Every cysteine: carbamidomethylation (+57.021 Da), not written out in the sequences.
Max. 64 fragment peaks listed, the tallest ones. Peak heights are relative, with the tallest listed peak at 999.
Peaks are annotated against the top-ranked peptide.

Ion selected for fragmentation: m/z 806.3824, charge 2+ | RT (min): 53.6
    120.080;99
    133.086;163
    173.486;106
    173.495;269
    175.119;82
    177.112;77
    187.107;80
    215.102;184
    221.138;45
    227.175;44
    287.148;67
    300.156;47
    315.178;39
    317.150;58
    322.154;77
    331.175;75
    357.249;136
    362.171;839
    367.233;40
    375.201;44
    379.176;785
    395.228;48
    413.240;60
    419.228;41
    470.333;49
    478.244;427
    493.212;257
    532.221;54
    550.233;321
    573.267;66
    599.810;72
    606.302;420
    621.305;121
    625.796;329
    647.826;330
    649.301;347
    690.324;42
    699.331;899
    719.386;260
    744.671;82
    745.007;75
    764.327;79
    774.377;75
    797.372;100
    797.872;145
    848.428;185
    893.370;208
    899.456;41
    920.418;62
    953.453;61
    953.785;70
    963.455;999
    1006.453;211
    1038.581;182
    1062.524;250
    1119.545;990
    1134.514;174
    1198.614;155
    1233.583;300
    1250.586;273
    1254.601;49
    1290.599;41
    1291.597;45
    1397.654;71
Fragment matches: y1 +R (175.119) | y2 +M(ox) (322.154) | y3 +G (379.176) | y4 +V (478.244) | y5 +Q (606.302) | y6 +L (719.386) | y7 +E (848.428) | y8 +D (963.455) | y9 +V (1062.524) | y10 +G (1119.545) | y11 +M (1250.586) | y11++ (625.796) | y12 +F (1397.654) | y12++ (699.331) | b2 +DV (215.102) | b3 +F (362.171) | b4 +M (493.212) | b5 +G (550.233) | b6 +V (649.301) | b7 +D (764.327) | b8 +E (893.370) | b9 +L (1006.453) | b10 +Q (1134.514) | b11 +V (1233.583) | b12 +G (1290.599) | y3-CH4SO (315.178) | y8-CH4SO (899.456) | y12-H2O++ (690.324) | b5-H2O (532.221) | a2 (187.107) | a6 (621.305) | precursor-CH4SO++ (774.377) | precursor-H2O++ (797.372) | precursor-NH3++ (797.872) | immonium F (120.080) | b12 isotope (1291.597)
Putative peptide: DVFMGVDELQVGM(ox)R (0.99)
Mods: oxidation on M13; Chemical formula: C68H110N18O23S2; Precursor error: +4.3 ppm; Share of listed intensity explained: 79%; Bonds covered: 12 of 13; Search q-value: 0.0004; Neutral mass: 1610.750 Da; Residues whose order the peaks leave open: D1-V2

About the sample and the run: Cleaved with trypsin. Instrument used: Orbitrap Fusion. Fragmentation used: HCD.